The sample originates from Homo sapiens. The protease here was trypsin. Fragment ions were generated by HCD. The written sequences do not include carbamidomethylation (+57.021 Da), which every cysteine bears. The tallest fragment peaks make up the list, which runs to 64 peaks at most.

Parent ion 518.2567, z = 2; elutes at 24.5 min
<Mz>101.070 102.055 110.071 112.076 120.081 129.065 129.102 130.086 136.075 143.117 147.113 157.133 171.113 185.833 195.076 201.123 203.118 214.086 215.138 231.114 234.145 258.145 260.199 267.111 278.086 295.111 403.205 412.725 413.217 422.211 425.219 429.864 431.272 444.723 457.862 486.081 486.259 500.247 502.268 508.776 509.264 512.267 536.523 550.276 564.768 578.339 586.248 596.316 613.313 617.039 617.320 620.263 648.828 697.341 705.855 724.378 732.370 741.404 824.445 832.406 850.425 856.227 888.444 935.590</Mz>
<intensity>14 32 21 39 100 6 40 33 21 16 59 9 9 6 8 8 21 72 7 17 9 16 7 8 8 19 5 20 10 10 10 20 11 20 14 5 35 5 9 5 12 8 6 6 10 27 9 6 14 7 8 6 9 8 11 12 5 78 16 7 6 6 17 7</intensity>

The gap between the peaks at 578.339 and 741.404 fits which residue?
The residue mass of tyrosine (Y) is 163.063, which matches the gap of 163.065.

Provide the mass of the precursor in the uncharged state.
1034.499 Da, the result of (m/z minus 1.00728) times 2.

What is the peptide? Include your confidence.
FM[Oxidation]YFQRK
Posterior probability: 99%

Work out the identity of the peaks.
mz,ion
147.113,y1
431.272,y3
578.339,y4
741.404,y5
888.444,y6
444.723,y6^2
295.111,b2
129.102,y1-18
130.086,y1-17
724.378,y5-17
824.445,y6-64
412.725,y6-64^2
231.114,b2-64
486.259,precursor-64^2
101.070,imm. Q
120.081,imm. F
136.075,imm. Y

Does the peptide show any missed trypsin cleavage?
Cleavage was missed after R6, for a total of 1.

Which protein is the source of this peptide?
Cytoplasmic FMR1-interacting protein 2 (CYFIP2, Q96F07), residues 125 to 131.

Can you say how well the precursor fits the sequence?
Computed m/z 518.2577, giving -1.9 ppm error.